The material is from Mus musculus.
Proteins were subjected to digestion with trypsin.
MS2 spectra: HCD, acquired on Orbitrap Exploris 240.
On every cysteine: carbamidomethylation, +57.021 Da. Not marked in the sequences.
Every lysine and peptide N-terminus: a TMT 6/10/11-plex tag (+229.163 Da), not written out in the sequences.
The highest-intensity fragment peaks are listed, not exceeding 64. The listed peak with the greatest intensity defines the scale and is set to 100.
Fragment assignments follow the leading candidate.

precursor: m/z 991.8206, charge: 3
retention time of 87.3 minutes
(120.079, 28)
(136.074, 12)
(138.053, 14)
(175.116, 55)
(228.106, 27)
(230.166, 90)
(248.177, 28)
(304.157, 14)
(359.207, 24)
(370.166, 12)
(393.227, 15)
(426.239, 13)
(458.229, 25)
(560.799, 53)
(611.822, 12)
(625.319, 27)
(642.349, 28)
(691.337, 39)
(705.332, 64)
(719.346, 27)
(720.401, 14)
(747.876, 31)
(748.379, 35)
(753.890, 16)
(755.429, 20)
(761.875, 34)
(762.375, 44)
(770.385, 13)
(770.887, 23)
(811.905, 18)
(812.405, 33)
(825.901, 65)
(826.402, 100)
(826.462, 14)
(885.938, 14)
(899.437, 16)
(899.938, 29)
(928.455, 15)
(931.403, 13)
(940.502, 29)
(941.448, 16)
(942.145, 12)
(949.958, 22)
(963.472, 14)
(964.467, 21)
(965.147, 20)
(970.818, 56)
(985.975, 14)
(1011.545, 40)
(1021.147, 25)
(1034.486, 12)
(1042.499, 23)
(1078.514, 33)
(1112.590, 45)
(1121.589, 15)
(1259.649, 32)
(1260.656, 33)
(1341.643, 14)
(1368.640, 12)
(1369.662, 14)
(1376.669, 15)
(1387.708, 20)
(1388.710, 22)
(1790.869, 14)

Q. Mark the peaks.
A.
175.116	y(1)
304.157	y(2)
359.207	b(1)
560.799	b(6)^2
625.319	b(7)^2
705.332	b(8)^2
761.875	b(9)^2
825.901	b(10)^2
899.437	b(11)^2
949.958	b(12)^2
1042.499	b(14)^2
458.229	y(4)-CH4SO
642.349	y(6)-CH4SO
755.429	y(7)-CH4SO
826.462	y(8)-CH4SO
940.502	y(9)-CH4SO
1011.545	y(10)-CH4SO
1112.590	y(11)-CH4SO
1259.649	y(12)-CH4SO
1387.708	y(13)-CH4SO
941.448	b(12)-NH3^2
120.079	Imm-F
230.166	tag ion
762.375	b(9)^2 isotope
826.402	b(10)^2 isotope
899.938	b(11)^2 isotope
1260.656	y(12)-CH4SO isotope
1388.710	y(13)-CH4SO isotope

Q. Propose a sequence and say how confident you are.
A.
1. EGMTKDECLQFTANALALAM[+15.9949]ER: 99%

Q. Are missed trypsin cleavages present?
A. The peptide has 1, after K5.

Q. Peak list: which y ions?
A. y1 and y2.

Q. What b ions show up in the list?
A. b1, b6, b7, b8, b9, b10, b11, b12 and b14.

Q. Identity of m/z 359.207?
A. That's b(1) at m/z 359.207, in other words the first residue (E), charge 1+.